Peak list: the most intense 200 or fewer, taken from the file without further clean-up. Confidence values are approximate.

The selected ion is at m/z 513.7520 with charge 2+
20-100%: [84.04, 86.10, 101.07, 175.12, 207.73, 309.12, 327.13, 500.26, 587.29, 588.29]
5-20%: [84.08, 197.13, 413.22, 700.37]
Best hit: (pyro)-QSQLSSTHR (near certain, 99%)
Mods: cyclisation to pyroglutamate on the N-terminus; Chemical formula: C41H67N15O16; Theoretical neutral mass: 1025.4890 Da; Mass error: +0.4 ppm; Matched intensity: 84%; Bonds covered: 5 of 8; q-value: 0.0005; From protein: Venom protein (A0A646QJ12); Observed mass: 1025.489 Da
Peak assignments:
- a1, 84.04
- Imm-L/I, 86.10
- Imm-Q, 101.07
- y1, 175.12
- b3-H2O, 309.12
- b3, 327.13
- y3, 413.22
- y4, 500.26
- y5, 587.29
- y5 13C, 588.29
- y6, 700.37

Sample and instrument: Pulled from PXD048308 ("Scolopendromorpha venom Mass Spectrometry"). Whole venoms from individual scolopendromorph centipedes were digested with trypsin and analysed by LC-MS/MS to characterise venom protein composition. Each individual venom sample was injected in technical triplicate, with spiked E. coli protein standards for label-free quantification. The enzyme used for digestion was trypsin. The measurements were made on Q Exactive HF.